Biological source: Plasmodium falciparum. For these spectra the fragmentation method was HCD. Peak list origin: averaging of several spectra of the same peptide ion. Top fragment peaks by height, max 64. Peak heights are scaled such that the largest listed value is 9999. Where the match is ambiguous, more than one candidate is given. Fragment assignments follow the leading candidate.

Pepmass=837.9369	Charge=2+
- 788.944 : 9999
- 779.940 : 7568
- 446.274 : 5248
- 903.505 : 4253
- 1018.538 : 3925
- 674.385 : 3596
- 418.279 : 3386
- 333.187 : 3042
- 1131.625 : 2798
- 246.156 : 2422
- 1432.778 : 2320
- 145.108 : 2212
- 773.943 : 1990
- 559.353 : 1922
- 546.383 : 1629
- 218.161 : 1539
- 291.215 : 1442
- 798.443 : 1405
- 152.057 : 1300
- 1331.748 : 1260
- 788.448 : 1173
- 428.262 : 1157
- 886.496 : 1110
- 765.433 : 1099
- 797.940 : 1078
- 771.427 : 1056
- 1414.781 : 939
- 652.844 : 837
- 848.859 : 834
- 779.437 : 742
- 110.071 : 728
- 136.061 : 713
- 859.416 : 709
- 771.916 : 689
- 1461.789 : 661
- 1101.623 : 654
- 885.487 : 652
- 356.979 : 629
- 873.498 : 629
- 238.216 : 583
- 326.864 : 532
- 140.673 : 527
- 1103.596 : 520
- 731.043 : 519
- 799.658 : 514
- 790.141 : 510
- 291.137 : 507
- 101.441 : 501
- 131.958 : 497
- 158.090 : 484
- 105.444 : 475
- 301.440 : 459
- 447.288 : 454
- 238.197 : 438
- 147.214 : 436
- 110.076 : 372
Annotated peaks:
291.215 → y1
546.383 → y3
246.156 → b1
333.187 → b2
446.274 → b3
559.353 → b4
674.385 → b5
903.505 → y7-H3PO4
1018.538 → y8-H3PO4
1131.625 → y9-H3PO4
1331.748 → y11-H3PO4
428.262 → b3-H2O
218.161 → a1
418.279 → a3
788.944 → parent-H3PO4++
145.108 → intact tag
Assignment: [iTRAQ4plex]-TSIIDSNSS[Phospho]VRK[iTRAQ4plex]
Probability correct: 55%
Could also be: [iTRAQ4plex]-TSIIDS[Phospho]NSSVRK[iTRAQ4plex] [20%]; [iTRAQ4plex]-TSIIDSNS[Phospho]SVRK[iTRAQ4plex] [20%]